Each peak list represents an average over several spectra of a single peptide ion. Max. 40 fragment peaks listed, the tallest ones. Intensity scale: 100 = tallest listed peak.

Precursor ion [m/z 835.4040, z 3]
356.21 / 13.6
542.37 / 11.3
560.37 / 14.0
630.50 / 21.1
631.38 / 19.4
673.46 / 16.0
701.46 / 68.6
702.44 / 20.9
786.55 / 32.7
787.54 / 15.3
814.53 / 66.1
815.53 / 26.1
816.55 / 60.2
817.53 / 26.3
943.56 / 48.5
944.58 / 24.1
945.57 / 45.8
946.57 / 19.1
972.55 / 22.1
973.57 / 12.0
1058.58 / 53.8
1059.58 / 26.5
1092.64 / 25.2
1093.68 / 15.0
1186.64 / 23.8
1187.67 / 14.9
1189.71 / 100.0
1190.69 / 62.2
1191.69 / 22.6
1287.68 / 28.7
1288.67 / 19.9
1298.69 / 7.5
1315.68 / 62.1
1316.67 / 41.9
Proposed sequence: ERVNAMIEDQEPFEGEALLDAK
Estimated probability: 0.99
Theoretical neutral mass: 2503.1901 Da
Cleavages seen: 10 of 21
Order not shown by the fragments: E1-M6, G15-E16, A17-K22
Matched peaks: {"1189.71": "y11", "701.46": "b6", "814.53": "b7", "1190.69": "y11 M+1", "1315.68": "b11", "816.55": "y8", "1058.58": "b9", "943.56": "b8", "945.57": "y9", "1316.67": "b11 M+1", "786.55": "a7 or y21-H2O³⁺", "1059.58": "b9 M+1", "817.53": "y8 M+1", "815.53": "b7 M+1", "1092.64": "y10", "944.58": "b8 M+1", "1186.64": "b10", "630.50": "y6", "702.44": "b6 M+1", "946.57": "y9 M+1", "673.46": "a6", "1093.68": "y10 M+1", "1187.67": "b10 M+1", "542.37": "y5-NH3 or a5", "1298.69": "b11-NH3"}

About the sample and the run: The sample was prepared from Zea mays. Fragmentation used: HCD. Fragment m/z values are accurate only to about 0.5.